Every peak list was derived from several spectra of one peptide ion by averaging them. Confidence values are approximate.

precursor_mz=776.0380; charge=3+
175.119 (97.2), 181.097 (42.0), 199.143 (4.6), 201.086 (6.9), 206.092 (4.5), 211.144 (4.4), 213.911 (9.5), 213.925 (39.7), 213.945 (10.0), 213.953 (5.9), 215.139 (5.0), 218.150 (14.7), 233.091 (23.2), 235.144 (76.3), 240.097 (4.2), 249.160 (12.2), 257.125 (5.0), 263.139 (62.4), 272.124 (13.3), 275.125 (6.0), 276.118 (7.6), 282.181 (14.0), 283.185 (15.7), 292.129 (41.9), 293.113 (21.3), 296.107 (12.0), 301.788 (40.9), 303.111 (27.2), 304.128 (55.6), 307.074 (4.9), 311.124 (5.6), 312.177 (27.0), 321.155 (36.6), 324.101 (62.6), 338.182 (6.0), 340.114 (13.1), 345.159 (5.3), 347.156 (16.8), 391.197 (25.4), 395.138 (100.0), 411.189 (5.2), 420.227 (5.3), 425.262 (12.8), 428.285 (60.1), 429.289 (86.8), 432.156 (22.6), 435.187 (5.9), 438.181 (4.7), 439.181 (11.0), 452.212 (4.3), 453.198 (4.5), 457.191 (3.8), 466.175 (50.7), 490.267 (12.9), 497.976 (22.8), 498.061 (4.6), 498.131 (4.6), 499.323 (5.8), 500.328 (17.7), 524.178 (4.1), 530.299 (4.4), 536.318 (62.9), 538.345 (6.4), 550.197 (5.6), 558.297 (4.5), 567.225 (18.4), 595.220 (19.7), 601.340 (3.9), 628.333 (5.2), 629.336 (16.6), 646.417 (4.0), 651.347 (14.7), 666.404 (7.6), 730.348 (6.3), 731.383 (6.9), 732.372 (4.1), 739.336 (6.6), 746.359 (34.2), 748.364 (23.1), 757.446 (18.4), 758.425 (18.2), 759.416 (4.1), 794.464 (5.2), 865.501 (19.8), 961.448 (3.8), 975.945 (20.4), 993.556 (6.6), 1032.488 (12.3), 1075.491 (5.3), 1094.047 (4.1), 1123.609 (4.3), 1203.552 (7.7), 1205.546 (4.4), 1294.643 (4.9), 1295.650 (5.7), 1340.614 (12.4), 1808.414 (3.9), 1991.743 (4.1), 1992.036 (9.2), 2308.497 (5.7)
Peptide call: VYITGVTDHHQNSQPQSMQR
Match confidence: probable, 90%
Mods: none
Formula: C97H152N32O33S
Calculated mass: 2325.0920 Da
Matched intensity: 19%
Cleavages seen: 9 of 19
Species: Escherichia coli
Labelled peaks:
175.119  y1
746.359  y6
961.448  y8
1075.491  y9
1203.552  y10
1340.614  y11
739.336  y12(2+)
975.945  y17(2+)
1032.488  y18(2+)
263.139  b2
235.144  a2

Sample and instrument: Sample origin: Escherichia coli. Ions fragmented via HCD.